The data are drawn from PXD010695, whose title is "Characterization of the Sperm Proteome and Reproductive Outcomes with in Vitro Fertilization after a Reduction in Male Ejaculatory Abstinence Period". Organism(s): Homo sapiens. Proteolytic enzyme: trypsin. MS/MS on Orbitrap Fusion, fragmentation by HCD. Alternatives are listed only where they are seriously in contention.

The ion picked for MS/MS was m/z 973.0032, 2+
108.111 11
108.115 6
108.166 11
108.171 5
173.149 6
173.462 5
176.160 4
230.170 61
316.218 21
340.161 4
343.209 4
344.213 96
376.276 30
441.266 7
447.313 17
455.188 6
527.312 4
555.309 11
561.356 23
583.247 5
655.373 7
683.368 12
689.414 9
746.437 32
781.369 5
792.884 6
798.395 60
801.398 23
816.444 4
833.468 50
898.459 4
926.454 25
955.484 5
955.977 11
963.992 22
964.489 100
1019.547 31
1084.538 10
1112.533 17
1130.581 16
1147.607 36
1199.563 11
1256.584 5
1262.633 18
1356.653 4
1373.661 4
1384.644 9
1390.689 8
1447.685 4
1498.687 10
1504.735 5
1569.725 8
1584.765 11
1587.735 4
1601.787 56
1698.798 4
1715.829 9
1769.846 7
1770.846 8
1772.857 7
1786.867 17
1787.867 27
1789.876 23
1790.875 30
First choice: (tmt)-NPNQDQWSGQNAK(tmt), probability 99%
Chemical formula: C77[13C]8H131N23[15N]2O27
Mass error: +3.2 ppm
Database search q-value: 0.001
Stretches of unproven order: none
Peak identities: 376.276 y1; 447.313 y2; 561.356 y3; 689.414 y4; 746.437 y5; 833.468 y6; 1019.547 y7; 1147.607 y8; 1262.633 y9; 1390.689 y10; 1504.735 y11; 1601.787 y12; 801.398 y12 2+; 344.213 b1; 441.266 b2; 555.309 b3; 683.368 b4; 798.395 b5; 926.454 b6; 1112.533 b7; 1199.563 b8; 1256.584 b9; 1384.644 b10; 1498.687 b11; 1569.725 b12; 816.444 y6-NH3; 1130.581 y8-NH3; 1373.661 y10-NH3; 1584.765 y12-NH3; 792.884 y12-NH3 2+; 781.369 b5-NH3; 316.218 a1; 527.312 a3; 655.373 a4; 898.459 a6; 1084.538 a7; 1356.653 a10; 963.992 parent-H2O 2+; 964.489 parent-NH3 2+; 340.161 int(PNQ); 455.188 int(PNQD); 583.247 int(PNQDQ); 230.170 whole tag